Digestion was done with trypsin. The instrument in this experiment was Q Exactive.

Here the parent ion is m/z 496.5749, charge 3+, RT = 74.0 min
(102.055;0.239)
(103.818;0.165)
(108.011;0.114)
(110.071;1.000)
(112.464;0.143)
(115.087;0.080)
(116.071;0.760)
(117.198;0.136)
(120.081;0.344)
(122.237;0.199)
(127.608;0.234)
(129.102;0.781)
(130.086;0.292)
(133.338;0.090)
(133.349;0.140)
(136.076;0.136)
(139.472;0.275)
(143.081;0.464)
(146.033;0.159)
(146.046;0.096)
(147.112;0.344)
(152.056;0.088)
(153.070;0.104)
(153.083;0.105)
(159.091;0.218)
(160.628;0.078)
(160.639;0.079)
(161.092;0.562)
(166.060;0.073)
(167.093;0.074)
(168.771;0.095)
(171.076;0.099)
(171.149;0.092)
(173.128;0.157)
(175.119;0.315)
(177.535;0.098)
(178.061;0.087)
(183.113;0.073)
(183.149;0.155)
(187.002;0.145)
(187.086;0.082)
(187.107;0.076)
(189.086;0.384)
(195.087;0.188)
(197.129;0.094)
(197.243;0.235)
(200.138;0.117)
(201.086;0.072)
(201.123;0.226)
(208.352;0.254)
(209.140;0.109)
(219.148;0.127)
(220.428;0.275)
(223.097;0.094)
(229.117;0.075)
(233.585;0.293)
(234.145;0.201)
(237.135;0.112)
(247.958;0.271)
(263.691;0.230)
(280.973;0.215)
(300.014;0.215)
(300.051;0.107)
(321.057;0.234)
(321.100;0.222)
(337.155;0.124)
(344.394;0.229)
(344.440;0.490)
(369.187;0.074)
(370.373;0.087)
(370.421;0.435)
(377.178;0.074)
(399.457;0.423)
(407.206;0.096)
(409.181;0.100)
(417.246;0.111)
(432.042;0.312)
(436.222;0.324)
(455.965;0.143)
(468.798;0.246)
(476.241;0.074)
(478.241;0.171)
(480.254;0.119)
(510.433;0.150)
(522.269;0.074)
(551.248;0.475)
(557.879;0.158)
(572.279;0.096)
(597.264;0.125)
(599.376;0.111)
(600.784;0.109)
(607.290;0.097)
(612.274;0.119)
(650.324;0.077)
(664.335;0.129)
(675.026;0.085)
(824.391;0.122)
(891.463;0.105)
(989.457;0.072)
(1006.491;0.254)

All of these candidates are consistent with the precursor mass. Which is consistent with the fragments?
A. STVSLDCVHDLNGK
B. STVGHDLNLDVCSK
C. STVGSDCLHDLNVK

B, namely STVGHDLNLDVCSK. The number of matched b and y ions is 4 for A, 14 for B and 5 for C.

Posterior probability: 0.99
Explained peaks: imm H at 110.071, y1-H2O at 129.102, y1-NH3 at 130.086, y1 at 147.112, a2 at 161.092, b2-H2O at 171.076, b2 at 189.086, y2 at 234.145, y3 at 337.155, internal VGHD at 409.181, y4 at 436.222, y5 at 551.248, y10(2+) at 572.279, b6 at 597.264, y11(2+) at 600.784, y12(2+) at 650.324, y6 at 664.335, b8 at 824.391, y8 at 891.463, y9-NH3 at 989.457, y9 at 1006.491